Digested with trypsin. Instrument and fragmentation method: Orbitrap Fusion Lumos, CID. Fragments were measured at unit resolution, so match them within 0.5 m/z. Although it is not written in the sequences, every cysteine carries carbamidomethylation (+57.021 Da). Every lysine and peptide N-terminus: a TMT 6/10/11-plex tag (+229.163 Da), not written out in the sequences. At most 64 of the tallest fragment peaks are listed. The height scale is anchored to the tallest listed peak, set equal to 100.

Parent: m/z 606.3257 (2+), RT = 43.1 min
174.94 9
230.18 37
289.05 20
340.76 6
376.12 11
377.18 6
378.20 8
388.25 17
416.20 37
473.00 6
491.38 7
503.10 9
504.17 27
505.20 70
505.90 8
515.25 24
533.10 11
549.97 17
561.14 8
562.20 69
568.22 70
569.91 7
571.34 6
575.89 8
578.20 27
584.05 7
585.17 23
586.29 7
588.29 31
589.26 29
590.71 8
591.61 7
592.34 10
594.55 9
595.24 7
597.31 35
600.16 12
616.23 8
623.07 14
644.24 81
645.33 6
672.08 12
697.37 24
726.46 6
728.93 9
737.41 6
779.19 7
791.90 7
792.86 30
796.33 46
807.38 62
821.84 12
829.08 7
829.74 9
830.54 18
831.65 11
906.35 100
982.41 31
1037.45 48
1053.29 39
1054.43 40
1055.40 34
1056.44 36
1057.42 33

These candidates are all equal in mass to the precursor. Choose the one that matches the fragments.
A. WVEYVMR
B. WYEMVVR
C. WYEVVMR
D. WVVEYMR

A
b and y ions with a match: 10 for A, 5 for B, 7 for C and 7 for D.

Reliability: 0.99
Fragment matches: 174.94 -> y1, 568.22 -> y4, 697.37 -> y5, 796.33 -> y6, 416.20 -> b1, 515.25 -> b2, 644.24 -> b3, 807.38 -> b4, 906.35 -> b5, 1037.45 -> b6, 289.05 -> y2-NH3, 388.25 -> a1, 616.23 -> a3, 597.31 -> p-H2O++, 645.33 -> b3 13C